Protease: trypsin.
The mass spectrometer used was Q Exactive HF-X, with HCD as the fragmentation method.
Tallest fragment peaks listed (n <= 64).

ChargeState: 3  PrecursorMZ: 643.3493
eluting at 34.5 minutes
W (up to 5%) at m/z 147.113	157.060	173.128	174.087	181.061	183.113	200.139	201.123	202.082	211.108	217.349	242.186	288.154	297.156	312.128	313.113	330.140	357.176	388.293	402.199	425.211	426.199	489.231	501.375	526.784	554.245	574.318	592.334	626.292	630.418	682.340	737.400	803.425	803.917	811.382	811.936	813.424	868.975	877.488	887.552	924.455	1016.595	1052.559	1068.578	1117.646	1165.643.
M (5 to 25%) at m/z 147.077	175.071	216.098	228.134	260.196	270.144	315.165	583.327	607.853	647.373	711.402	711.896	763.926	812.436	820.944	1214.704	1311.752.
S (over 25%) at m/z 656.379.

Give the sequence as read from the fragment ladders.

The neutral mass calculated from the precursor m/z 643.3493 and charge 3+ is 1927.026 Da.

y ladder, read from the C-terminal end, beginning with water plus a proton (19.018):
y1 147.113: +128.095 = K
y2 260.196: +113.083 = L/I
y3 388.293: +128.097 = K
y4 501.375: +113.082 = L/I
y5 630.418: +129.043 = E
y7 887.552: +257.134 = a mass that would fit A + W, or E + K, or R + T
y8 1016.595: +129.043 = E
y9 1117.646: +101.051 = T
y10 1214.704: +97.058 = P
y11 1311.752: +97.048 = P
Delta mass, final y ion to intact peptide (MH+): 616.28 = a gap, left open

b ions, from the N-terminus, starting at a proton (1.007):
b2 175.071: +174.064 = a mass that would fit A + C, or S + S
b3 288.154: +113.083 = L/I
b4 402.199: +114.045 = N
b5 489.231: +87.032 = S
b ion 811.382: +322.151 = a gap, left open

Joining the ladders at b 489.231 and y 1311.752: 128.06 = Q

So far the sequence reads [174.064 Da]LNSQPPTE[257.134 Da]ELKLK, with masses in place of the unread parts. Any L could be I.

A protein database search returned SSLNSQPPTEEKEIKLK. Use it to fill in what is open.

174.064 Da is SS, whose residues add up to 174.064.
257.134 Da is EK, whose residues add up to 257.138.
The peptide's calculated mass is 1927.026 Da.

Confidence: 99%
Fragment assignments: 147.08 -> a2, 147.11 -> y1, 157.06 -> b2-18, 173.13 -> internal-SL-28, 174.09 -> internal-NS-28, 175.07 -> b2, 183.11 -> internal-SL-18, 200.14 -> internal-LN-28, 201.12 -> internal-SL, 202.08 -> internal-NS, 216.10 -> internal-SQ, 228.13 -> internal-LN, 242.19 -> y2-18, 260.20 -> y2, 270.14 -> b3-18, 288.15 -> b3, 297.16 -> internal-SLN-18, 312.13 -> internal-NSQ-18, 315.17 -> internal-SLN, 330.14 -> internal-NSQ, 388.29 -> y3, 402.20 -> b4, 489.23 -> b5, 501.38 -> y4, 554.25 -> internal-PPTEE, 607.85 -> y10(2+), 630.42 -> y5, 647.37 -> y11-18(2+), 656.38 -> y11(2+), 682.34 -> internal-PPTEEK, 711.40 -> y12-18(2+), 711.90 -> y12-17(2+), 763.93 -> y13(2+), 811.38 -> b8, 811.94 -> y14-18(2+), 812.44 -> y14-17(2+), 820.94 -> y14(2+), 868.98 -> y15-17(2+), 877.49 -> y15(2+), 887.55 -> y7, 1016.60 -> y8, 1117.65 -> y9, 1214.70 -> y10, 1311.75 -> y11